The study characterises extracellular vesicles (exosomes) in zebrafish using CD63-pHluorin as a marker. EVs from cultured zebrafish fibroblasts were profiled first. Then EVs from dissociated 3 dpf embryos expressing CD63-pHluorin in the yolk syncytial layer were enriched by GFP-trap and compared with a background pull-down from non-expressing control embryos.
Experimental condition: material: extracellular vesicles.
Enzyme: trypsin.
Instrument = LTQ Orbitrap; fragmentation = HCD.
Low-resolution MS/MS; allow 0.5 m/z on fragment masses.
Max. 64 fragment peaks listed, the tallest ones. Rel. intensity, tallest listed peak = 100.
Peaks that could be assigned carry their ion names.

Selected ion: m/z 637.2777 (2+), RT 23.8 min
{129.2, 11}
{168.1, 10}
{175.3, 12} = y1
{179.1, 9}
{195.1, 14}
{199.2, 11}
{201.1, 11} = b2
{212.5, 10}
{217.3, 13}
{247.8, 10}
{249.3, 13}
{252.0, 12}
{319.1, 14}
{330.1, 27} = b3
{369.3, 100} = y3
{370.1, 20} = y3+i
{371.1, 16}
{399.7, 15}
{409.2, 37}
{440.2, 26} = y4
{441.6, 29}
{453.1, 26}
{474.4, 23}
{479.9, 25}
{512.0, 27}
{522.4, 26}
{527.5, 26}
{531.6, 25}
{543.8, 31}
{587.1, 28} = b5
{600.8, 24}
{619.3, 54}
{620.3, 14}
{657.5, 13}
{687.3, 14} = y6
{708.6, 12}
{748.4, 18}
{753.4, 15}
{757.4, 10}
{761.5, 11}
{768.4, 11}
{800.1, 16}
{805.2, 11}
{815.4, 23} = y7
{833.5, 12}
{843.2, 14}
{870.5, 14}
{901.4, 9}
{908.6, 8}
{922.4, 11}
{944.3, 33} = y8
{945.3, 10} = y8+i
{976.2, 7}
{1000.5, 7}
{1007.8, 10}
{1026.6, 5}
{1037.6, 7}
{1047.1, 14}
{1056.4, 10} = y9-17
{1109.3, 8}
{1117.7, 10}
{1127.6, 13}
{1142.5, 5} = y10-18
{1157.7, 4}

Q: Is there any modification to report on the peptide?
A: Yes, it has acetylation on the N-terminus and carbamidomethylation on C6.

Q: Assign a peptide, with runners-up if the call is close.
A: [Acetyl]-ASEEQC[Carbamidomethyl]SAPPR (0.99)

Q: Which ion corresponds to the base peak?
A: You are looking at y3 at m/z 369.3, which corresponds to the last 3 residues (PPR), charge 1+.

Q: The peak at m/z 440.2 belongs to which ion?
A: The identity of the m/z 440.2 peak is y4: the last 4 residues (APPR), charge 1+.